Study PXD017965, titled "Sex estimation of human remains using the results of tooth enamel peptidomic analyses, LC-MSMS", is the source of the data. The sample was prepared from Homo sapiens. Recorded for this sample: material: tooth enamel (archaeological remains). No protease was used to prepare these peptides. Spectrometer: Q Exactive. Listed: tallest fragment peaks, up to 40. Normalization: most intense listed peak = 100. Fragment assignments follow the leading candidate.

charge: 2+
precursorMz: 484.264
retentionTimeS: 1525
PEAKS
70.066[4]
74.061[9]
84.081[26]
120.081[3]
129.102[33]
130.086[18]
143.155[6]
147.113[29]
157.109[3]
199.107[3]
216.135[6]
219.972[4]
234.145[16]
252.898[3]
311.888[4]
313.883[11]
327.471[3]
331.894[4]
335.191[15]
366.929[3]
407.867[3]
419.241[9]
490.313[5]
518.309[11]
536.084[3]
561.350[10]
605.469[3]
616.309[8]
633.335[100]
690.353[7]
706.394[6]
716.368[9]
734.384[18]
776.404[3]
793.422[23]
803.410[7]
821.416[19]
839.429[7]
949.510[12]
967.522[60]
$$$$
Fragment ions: 633.335 b5; 967.522 parent; 129.102 y1-H2O; 147.113 y1; 84.081 Imm-K-NH3; 793.422 a7; 821.416 b7; 130.086 y1-NH3; 734.384 b6; 234.145 y2; 335.191 y3; 518.309 b4; 716.368 b6-H2O; 419.241 b3; 74.061 Imm-T; 616.309 b5-NH3; 803.410 b7-H2O; 216.135 y2-H2O; 706.394 a6; 490.313 a4
Leading candidate: RYVVDTSK
How sure: 0.95
Next best: none close
Molecular formula: C42H70N12O14
Theoretical neutral mass: 966.5134 Da
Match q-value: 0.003
From protein: Alcohol dehydrogenase 1 (ADH1, P00330)
Position in protein: 341-348
Species: Saccharomyces cerevisiae
Order not shown by the fragments: R1-V3